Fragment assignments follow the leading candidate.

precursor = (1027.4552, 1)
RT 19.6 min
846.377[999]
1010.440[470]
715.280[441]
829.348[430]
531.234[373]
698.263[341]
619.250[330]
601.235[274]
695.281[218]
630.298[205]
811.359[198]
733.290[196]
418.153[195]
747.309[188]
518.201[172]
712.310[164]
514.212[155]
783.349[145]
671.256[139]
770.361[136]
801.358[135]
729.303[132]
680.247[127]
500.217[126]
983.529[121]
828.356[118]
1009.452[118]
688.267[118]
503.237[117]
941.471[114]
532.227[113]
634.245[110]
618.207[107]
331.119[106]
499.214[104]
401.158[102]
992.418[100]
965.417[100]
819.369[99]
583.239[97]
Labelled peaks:
712.310,y6
811.359,y7
518.201,b5
619.250,b6
733.290,b7
846.377,b8
695.281,y6-NH3
601.235,b6-H2O
715.280,b7-H2O
828.356,b8-H2O
829.348,b8-NH3
1009.452,precursor-H2O
1010.440,precursor-NH3
331.119,DTN internal
418.153,SDTN internal
Interpretation: SEVSDTNLY
Estimated confidence: 99%
Monoisotopic mass: 1026.4506 Da
Error: -2.6 ppm
Explained intensity: 55%
Backbone bonds with an ion: 6 of 8
Taxon: Homo sapiens

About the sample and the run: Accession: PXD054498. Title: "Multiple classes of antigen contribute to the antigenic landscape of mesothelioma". Derived from Homo sapiens. The sample: material: pleural effusion cells; clinical group: epithelioid malignant pleural mesothelioma; extract: HLA class I peptides (W6/32 immunoprecipitation). Note that the peptides were measured with no protease digestion. Spectra from Bruker Daltonics timsTOF series.